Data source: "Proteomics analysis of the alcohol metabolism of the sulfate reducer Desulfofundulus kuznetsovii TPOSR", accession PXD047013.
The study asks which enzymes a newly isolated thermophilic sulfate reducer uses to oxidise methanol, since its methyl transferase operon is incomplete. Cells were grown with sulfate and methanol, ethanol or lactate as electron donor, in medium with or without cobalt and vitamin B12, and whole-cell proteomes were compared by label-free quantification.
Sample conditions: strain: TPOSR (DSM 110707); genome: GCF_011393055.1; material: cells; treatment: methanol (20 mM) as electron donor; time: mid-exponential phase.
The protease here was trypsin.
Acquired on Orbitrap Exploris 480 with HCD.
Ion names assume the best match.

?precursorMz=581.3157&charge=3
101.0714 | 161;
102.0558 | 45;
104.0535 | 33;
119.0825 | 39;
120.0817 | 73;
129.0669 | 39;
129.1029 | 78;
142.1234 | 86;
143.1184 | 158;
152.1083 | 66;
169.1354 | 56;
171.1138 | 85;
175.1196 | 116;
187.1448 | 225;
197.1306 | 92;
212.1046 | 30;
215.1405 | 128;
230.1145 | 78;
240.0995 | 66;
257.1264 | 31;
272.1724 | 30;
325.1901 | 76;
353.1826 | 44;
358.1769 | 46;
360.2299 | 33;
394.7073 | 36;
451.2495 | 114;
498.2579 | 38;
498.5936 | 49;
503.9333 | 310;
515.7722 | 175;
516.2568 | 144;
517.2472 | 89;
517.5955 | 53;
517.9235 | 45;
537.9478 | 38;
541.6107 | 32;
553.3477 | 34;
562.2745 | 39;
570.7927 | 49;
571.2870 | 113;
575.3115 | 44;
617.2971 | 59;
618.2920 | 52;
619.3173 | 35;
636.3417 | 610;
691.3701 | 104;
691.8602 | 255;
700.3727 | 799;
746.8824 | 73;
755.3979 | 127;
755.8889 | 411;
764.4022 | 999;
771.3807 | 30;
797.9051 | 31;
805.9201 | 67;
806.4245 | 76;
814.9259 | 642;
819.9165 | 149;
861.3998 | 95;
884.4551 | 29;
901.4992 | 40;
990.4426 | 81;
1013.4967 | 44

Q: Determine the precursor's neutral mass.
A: Result 1740.925 Da; calc: (m/z − 1.00728) × 3.

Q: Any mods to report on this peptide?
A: Modifications to report: none.

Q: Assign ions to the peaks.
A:
m/z 175.1196: y1+ +R
m/z 394.7073: y6++
m/z 901.4992: y7+ +L
m/z 451.2495: y7++
m/z 515.7722: y8++ +E
m/z 636.3417: y10++ +LQ
m/z 700.3727: y11++ +Q
m/z 764.4022: y12++ +Q
m/z 814.9259: y13++ +T
m/z 215.1405: b2+ +LT
m/z 771.3807: y6-NH3+
m/z 570.7927: y9-H2O++
m/z 571.2870: y9-NH3++
m/z 691.3701: y11-H2O++
m/z 691.8602: y11-NH3++
m/z 755.3979: y12-H2O++
m/z 755.8889: y12-NH3++
m/z 805.9201: y13-H2O++
m/z 197.1306: b2-H2O+
m/z 325.1901: b3-H2O+
m/z 187.1448: a2+
m/z 575.3115: prec-H2O+++
m/z 212.1046: int TQ-H2O
m/z 230.1145: int TQ
m/z 257.1264: int QQ
m/z 358.1769: int TQQ
m/z 101.0714: Q immonium
m/z 102.0558: E immonium
m/z 806.4245: y13-H2O++ isotope

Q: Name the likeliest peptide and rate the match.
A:
1. LTQQLQELQEEARR [0.99]

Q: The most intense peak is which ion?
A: mz=764.4022; ion=y12++; description=the last 12 residues (QQLQELQEEARR), charge 2+

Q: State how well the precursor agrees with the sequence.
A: By calculation the m/z is 581.3112, which means an error of +7.7 ppm.

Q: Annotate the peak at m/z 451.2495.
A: The peak at m/z 451.2495 belongs to y7++, i.e. the last 7 residues (LQEEARR), charge 2+.